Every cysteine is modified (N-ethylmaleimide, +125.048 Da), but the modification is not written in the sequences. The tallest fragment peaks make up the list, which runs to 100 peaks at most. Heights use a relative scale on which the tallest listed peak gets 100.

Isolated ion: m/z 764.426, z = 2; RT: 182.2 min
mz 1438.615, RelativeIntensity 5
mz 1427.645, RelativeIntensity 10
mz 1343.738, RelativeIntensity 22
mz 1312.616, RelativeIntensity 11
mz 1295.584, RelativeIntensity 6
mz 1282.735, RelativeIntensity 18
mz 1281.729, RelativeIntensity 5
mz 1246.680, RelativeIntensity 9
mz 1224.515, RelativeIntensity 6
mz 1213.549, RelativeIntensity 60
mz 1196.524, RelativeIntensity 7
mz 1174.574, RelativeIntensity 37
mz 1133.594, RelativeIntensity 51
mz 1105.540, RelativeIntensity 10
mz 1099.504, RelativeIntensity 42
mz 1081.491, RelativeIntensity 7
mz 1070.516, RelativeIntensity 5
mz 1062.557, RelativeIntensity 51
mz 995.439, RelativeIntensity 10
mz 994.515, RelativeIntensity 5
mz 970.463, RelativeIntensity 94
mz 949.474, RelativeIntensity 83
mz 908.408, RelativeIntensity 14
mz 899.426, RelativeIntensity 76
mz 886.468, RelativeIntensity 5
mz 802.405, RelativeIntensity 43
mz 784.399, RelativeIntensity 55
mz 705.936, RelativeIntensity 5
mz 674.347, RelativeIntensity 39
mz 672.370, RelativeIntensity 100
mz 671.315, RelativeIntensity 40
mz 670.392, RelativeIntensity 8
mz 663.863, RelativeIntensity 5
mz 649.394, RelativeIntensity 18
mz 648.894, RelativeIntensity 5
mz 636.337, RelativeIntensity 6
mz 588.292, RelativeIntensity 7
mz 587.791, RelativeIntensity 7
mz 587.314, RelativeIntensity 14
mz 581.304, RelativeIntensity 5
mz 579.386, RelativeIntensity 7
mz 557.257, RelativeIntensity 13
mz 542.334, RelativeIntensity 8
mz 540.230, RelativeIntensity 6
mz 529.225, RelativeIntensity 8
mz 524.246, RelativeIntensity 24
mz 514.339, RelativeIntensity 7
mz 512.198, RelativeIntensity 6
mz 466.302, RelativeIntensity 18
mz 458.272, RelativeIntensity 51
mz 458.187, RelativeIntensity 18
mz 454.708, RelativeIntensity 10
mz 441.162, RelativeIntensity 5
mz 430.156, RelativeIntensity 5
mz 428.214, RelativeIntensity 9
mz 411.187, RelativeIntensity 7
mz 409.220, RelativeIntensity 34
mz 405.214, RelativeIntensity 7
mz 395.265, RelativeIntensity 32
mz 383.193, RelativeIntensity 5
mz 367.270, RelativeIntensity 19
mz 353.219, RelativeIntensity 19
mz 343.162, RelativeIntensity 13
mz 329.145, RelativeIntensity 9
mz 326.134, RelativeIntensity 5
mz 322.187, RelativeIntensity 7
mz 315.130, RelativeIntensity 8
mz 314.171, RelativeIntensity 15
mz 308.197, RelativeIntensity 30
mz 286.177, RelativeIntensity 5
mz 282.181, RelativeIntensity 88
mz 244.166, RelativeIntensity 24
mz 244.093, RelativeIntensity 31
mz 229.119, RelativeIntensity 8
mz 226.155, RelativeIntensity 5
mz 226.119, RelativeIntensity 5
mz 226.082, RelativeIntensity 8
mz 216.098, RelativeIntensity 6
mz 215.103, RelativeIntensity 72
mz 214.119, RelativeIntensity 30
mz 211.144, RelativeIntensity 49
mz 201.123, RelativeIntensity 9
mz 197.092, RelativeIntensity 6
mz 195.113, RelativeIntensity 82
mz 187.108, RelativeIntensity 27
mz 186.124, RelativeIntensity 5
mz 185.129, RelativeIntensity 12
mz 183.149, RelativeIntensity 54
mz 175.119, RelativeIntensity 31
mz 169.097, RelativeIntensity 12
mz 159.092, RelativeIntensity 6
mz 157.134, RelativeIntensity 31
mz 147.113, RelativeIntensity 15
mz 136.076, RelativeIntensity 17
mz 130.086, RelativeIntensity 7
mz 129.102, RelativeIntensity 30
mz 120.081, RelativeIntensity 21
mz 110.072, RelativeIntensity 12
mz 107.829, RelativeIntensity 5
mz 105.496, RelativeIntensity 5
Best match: AIPLAIFQSEPSVR 90%
Modified residues: none | Elemental formula: C70H114N18O20 | Cleavages seen: 10 of 13 | Precursor neutral mass: 1526.837 Da | Order taken from the database: A1-I2, P11-V13
Assignments: 175.12 y1 | 458.27 y4 | 587.31 y5 | 674.35 y6 | 802.41 y7 | 949.47 y8 | 1062.56 y9 | 1133.59 y10 | 1246.68 y11 | 1343.74 y12 | 672.37 y12^2 | 185.13 b2 | 282.18 b3 | 395.27 b4 | 466.30 b5 | 579.39 b6 | 784.40 y7-H2O | 663.86 y12-NH3^2 | 157.13 a2 | 367.27 a4 | 542.33 PLAIF internal | 670.39 PLAIFQ internal | 120.08 imm F
Probable second peptide in the scan: VDVNEADLFDSFR, 2+, precursor 763.86. Ions: 215.10 b2 | 314.17 b3 | 322.19 y2 | 409.22 y3 | 428.21 b4 | 524.25 y4 | 557.26 b5 | 671.32 y5 | 899.43 y7 | 970.46 y8 | 1099.50 y9 | 1213.55 y10 | 1312.62 y11 | 1427.65 y12

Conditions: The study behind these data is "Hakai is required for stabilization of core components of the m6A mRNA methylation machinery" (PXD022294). Taxonomy: Drosophila melanogaster. Recorded for this sample: strain: S2R+; material: cells; genotype: control knockdown (lacZ dsRNA). For digestion, trypsin was used. The mass spectrometer used was Q Exactive Plus, with HCD as the fragmentation method.